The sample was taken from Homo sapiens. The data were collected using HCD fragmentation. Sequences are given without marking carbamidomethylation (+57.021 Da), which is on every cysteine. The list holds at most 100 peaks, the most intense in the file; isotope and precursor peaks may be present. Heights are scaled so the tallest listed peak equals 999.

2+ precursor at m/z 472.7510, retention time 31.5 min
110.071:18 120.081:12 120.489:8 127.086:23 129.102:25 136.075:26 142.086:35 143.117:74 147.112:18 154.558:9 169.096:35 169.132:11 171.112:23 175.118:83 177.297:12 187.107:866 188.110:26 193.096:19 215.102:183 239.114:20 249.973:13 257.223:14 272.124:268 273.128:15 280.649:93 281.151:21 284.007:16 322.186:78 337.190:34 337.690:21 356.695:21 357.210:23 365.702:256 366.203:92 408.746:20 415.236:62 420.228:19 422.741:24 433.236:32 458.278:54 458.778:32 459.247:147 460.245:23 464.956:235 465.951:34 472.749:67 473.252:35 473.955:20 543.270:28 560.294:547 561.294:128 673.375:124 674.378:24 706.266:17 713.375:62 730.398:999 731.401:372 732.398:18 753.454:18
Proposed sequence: DVGITHFR
Match probability: 0.99
Error: -0.1 ppm
Intensity explained: 86%
Bond coverage: 7 of 7
From protein: Pre-mRNA-processing-splicing factor 8 (PRPF8, Q6P2Q9)
Protein positions: 1347-1354
Precursor neutral mass: 943.487 Da
Peak annotations:
| m/z | ion |
|---|---|
| 175.118 | y1 |
| 322.186 | y2 |
| 459.247 | y3 |
| 560.294 | y4 |
| 280.649 | y4++ |
| 673.375 | y5 |
| 337.190 | y5++ |
| 730.398 | y6 |
| 365.702 | y6++ |
| 415.236 | y7++ |
| 215.102 | b2 |
| 272.124 | b3 |
| 543.270 | y4-NH3 |
| 713.375 | y6-NH3 |
| 356.695 | y6-H2O++ |
| 187.107 | a2 |
| 472.749 | prec++ |
| 143.117 | int. GI-CO |
| 171.112 | int. GI |
| 239.114 | int. TH |
| 110.071 | imm. H |
| 120.081 | imm. F |
| 188.110 | a2 isotope |
| 273.128 | b3 isotope |
| 281.151 | y4++ isotope |
| 337.690 | y5++ isotope |
| 366.203 | y6++ isotope |
| 473.252 | prec++ isotope |
| 561.294 | y4 isotope |
| 674.378 | y5 isotope |
| 731.401 | y6 isotope |
| 732.398 | y6 2nd isotope |